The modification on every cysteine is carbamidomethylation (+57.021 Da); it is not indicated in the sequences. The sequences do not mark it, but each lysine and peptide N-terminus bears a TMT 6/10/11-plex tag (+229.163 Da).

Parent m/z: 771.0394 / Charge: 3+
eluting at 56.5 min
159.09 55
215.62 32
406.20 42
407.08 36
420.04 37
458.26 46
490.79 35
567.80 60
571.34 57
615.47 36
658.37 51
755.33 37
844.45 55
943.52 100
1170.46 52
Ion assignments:
m/z 159.09: immonium W
m/z 406.20: y4
m/z 458.26: b2
m/z 571.34: b3
m/z 658.37: b4
m/z 755.33: y7
m/z 844.45: b5
m/z 943.52: b6
m/z 1170.46: y11
Leading candidate: NNISWVVVGDENYGEGSSR (90%)
Calculated monoisotopic mass: 2310.1079 Da
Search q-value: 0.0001
Species: Danio rerio
Order taken from the database: N1-N2, G9-N12, Y13-E15, G16-R19

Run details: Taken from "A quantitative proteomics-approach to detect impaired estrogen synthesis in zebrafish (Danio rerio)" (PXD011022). The sample originates from Danio rerio. Recorded for this sample: material: liver; time: 21 days exposure. The peptides come from proteins digested with trypsin. Instrument for these spectra: Q Exactive.